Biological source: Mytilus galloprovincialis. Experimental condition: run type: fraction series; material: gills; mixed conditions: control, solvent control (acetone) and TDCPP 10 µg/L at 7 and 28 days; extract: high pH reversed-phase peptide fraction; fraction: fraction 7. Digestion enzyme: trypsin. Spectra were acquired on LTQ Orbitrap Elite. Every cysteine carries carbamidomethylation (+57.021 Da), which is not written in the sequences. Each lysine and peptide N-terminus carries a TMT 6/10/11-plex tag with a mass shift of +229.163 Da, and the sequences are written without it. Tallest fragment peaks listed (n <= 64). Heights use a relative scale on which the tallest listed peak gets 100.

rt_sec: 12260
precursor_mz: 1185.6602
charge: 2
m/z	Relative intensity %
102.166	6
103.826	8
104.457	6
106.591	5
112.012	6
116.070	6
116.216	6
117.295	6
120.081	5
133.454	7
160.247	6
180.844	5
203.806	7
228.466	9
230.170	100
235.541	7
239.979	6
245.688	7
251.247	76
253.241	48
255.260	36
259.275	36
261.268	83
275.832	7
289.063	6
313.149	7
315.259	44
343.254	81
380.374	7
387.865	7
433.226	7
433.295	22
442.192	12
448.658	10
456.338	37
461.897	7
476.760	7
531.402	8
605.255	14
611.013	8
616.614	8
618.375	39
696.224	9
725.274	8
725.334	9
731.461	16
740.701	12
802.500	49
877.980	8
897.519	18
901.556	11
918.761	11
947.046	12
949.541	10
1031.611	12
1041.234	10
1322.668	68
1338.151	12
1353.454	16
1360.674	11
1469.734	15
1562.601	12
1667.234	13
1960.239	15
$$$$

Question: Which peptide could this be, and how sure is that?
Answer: ILPSQEYFDFVAIGQGK
Match confidence: 99%
Not ruled out: none in contention

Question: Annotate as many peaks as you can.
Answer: {"120.081": "imm F", "230.170": "whole tag", "313.149": "internal PSQ", "315.259": "a(1)+", "343.254": "b(1)+", "433.295": "y(2)+", "442.192": "internal PSQE", "456.338": "b(2)+", "605.255": "internal PSQEY", "618.375": "y(4)+", "731.461": "y(5)+", "802.500": "y(6)+", "897.519": "b(6)+", "901.556": "y(7)+", "1031.611": "y(8)-NH3+", "1322.668": "b(9)+", "1469.734": "b(10)+"}